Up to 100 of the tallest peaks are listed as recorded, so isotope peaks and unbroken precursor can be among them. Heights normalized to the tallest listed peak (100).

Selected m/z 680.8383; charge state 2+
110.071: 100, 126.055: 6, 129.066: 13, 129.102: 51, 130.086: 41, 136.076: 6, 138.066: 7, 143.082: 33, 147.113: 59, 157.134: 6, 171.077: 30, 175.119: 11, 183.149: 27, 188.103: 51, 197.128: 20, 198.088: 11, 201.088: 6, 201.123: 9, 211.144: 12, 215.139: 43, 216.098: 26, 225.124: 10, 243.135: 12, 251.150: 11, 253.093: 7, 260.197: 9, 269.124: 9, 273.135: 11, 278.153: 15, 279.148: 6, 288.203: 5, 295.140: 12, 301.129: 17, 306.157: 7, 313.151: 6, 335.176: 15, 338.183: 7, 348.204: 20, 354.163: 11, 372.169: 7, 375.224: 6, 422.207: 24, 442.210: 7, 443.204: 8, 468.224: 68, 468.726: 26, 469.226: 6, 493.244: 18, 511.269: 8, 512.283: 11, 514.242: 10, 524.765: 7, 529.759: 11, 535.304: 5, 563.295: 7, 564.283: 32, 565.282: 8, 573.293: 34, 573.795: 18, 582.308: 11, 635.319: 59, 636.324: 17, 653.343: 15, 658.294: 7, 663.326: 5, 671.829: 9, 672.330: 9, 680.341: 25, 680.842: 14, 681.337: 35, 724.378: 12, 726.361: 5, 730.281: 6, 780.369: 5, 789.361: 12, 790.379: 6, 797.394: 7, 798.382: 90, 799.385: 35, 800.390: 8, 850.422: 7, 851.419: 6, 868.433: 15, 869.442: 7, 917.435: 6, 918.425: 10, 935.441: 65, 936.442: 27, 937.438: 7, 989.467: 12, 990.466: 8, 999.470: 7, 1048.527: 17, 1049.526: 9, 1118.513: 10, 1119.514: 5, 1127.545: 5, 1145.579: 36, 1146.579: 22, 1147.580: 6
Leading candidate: NTPLHYAAASGMK (confidence 99%)
Modifications: none
Elemental formula: C59H93N17O18S
Share of listed intensity explained: 75%
Bonds covered: 11 of 12
Measured neutral mass: 1359.662 Da
Stretches of unproven order: N1-T2
Peak annotations: y1 147.113, y2 278.153, y3 335.176, y4 422.207, y5 493.244, y6 564.283, y7 635.319, y8 798.382, y9 935.441, y9++ 468.224, y10 1048.527, y10++ 524.765, y11 1145.579, y11++ 573.293, b2 216.098, b3 313.151, b5 563.295, b6 726.361, b7 797.394, b8 868.433, y1-H2O 129.102, y1-NH3 130.086, y9-H2O 917.435, b2-H2O 198.088, b3-H2O 295.140, b7-NH3 780.369, b8-H2O 850.422, a2 188.103, precursor-H2O++ 671.829, precursor++ 680.842, int(AA) 143.082, int(PL-CO) 183.149, int(PL) 211.144, int(LH) 251.150, int(HY-CO) 273.135, int(HY) 301.129, int(PLH) 348.204, int(HYA) 372.169, int(HYAA) 443.204, int(PLHY) 511.269, int(PLHYA) 582.308, int(PLHYAA) 653.343, Imm-H 110.071, Imm-Y 136.076, y9++ 13C 468.726, y9++ 13C2 469.226, y6 13C 565.282, y11++ 13C 573.795, y7 13C 636.324, precursor-H2O++ 13C 672.330, y8 13C 799.385, y8 13C2 800.390, b8-H2O 13C 851.419, b8 13C 869.442, y9 13C 936.442, y9 13C2 937.438, y10 13C 1049.526, y11 13C 1146.579, y11 13C2 1147.580

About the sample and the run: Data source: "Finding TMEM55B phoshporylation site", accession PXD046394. The sample originates from Homo sapiens. Experimental condition: strain: U2OS; material: cells; genotype: TMEM55B wild type-GFP expression (adenovirus); treatment: sodium arsenite; dose: 300 µM; time: 2 h; extract: GFP pull-down, gel band, chymotrypsin digest. Which instrument and fragmentation? Orbitrap Fusion Lumos and HCD.